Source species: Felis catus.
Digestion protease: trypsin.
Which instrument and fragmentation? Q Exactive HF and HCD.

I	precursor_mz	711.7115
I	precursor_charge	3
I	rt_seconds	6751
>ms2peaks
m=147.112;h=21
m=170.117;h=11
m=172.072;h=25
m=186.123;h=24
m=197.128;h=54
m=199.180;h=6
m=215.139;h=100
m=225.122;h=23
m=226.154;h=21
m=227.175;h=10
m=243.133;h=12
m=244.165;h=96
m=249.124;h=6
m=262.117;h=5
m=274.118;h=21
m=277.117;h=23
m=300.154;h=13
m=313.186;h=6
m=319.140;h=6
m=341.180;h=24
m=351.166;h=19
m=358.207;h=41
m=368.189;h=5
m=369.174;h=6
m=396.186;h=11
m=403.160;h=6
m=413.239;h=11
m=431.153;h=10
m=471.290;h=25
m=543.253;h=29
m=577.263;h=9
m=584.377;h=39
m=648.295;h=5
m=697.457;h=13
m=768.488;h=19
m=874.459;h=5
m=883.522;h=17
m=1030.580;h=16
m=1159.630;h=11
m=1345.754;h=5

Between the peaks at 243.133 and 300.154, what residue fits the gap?
The gap is 57.021, which matches glycine (G), residue mass 57.021.

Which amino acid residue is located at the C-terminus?
Lysine, i.e. K.

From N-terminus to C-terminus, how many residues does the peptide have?
19 residues long.

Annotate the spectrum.
147.112 [y1 +K], 244.165 [y2 +P], 358.207 [y3 +N], 471.290 [y4 +I], 584.377 [y5 +L], 697.457 [y6 +L], 768.488 [y7 +A], 883.522 [y8 +D], 1030.580 [y9 +F], 1159.630 [y10 +E], 243.133 [b2 +EI], 300.154 [b3 +G], 226.154 [y2-H2O], 341.180 [y3-NH3], 225.122 [b2-H2O], 396.186 [b4-H2O], 543.253 [b5-H2O], 215.139 [a2], 172.072 [GN internal], 186.123 [GK internal], 199.180 [LL-CO internal], 227.175 [LL internal], 249.124 [FE-CO internal], 262.117 [NF internal], 277.117 [FE internal], 319.140 [GNF internal], 413.239 [DALL internal]

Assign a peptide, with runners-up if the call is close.
EIGNFEVGKEFDALLINPK
ID confidence: 99%